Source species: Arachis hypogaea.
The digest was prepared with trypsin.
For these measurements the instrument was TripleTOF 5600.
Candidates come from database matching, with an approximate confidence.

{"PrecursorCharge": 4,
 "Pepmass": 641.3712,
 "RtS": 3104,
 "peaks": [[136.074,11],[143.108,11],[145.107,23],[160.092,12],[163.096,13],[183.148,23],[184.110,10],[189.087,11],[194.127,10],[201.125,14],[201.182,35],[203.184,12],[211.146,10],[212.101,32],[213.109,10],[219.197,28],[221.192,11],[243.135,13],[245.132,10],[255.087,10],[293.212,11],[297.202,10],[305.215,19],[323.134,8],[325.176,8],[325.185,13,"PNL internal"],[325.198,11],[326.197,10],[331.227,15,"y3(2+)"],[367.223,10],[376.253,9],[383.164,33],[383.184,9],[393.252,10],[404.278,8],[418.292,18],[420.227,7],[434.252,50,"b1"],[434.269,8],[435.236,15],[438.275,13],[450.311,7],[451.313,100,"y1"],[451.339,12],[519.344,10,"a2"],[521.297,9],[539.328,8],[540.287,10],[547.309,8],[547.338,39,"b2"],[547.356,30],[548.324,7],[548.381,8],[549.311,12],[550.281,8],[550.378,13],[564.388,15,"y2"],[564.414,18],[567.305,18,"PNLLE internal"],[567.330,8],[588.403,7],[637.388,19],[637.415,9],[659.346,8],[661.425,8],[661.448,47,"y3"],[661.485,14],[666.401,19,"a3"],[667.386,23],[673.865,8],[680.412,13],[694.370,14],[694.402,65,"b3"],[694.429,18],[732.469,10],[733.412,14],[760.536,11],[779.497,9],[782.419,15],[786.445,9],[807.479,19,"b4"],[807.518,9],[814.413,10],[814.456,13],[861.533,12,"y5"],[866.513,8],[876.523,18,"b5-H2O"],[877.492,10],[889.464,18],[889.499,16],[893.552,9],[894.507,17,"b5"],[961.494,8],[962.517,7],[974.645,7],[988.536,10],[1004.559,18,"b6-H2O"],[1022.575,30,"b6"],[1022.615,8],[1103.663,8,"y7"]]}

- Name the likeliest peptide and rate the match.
  (itraq8)-EIFLSQPNLLELEAPIK(itraq8)
Reliability: 99%
Alternatives: none

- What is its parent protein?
  Serine/threonine-protein phosphatase (Ahy_A03g012708, A0A444ZZ88), residues 41 to 57 (not unique: other genes encoding it, 1).

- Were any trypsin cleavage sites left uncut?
  The peptide contains none.

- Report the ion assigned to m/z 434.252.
  The peak at m/z 434.252 is assigned to b1, which represents the first residue (E), charge 1+.